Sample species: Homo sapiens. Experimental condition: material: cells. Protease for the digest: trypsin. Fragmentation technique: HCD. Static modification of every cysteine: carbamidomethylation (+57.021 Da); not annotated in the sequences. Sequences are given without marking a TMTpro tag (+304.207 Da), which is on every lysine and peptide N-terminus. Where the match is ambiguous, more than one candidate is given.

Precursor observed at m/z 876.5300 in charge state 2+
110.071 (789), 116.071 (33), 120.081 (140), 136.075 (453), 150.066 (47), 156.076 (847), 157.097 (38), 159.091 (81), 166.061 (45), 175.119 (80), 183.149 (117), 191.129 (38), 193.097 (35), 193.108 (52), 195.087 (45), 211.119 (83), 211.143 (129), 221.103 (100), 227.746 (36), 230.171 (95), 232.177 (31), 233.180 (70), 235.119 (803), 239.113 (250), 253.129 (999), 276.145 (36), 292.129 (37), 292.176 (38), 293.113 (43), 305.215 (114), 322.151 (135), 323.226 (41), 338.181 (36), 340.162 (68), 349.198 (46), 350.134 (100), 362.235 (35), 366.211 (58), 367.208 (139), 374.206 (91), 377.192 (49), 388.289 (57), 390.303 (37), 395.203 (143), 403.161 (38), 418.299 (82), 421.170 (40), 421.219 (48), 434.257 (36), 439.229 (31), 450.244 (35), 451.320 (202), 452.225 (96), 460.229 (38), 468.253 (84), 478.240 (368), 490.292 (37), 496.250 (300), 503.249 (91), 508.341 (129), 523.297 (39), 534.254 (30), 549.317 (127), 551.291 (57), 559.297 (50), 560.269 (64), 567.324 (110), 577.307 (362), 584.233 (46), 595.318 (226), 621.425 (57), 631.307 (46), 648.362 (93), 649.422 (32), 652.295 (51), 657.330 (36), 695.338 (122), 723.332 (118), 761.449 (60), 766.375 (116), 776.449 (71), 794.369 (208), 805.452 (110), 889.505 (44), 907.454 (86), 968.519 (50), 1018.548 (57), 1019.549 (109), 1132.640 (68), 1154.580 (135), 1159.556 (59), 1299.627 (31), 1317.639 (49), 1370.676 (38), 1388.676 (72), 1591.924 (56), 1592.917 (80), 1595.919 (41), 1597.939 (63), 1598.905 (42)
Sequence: GQSALQEILGK
Assignment confidence: fairly high
Precursor mass error: +0.9 ppm; Matched intensity: 7%; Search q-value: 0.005; Protein's organism: Homo sapiens; Order not fixed by the main ion series: S3-A4
Marked peaks:
cleaved tag	305.22
b1	362.24
y1	451.32
b2	490.29
y2	508.34
y3	621.43
b4	648.36
b5	761.45
b6	889.51
b7	1018.55